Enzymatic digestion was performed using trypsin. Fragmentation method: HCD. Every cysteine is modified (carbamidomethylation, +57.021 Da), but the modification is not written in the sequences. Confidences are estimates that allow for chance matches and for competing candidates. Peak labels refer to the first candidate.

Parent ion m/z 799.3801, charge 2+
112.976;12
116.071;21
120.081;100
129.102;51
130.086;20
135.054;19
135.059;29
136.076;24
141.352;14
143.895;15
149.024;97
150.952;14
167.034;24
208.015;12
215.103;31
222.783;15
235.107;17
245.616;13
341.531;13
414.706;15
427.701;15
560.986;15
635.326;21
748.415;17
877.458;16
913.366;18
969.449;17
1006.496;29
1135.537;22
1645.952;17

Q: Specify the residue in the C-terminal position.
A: Lysine, K.

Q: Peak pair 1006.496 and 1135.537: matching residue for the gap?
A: A residue mass of 129.043, that of glutamate (E), matches the observed gap of 129.041.

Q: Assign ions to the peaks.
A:
  635.326 y(5)
  748.415 y(6) +I
  877.458 y(7) +E
  1006.496 y(8) +E
  1135.537 y(9) +E
  215.103 b(2) +VD
  129.102 y(1)-H2O
  130.086 y(1)-NH3
  120.081 immonium F

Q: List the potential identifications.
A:
- VDFTEEEISNMRK (almost certain, 99%)

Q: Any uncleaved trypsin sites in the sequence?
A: 1: after R12.

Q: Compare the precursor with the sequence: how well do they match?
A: Calculated m/z: 799.3800; error: +0.2 ppm.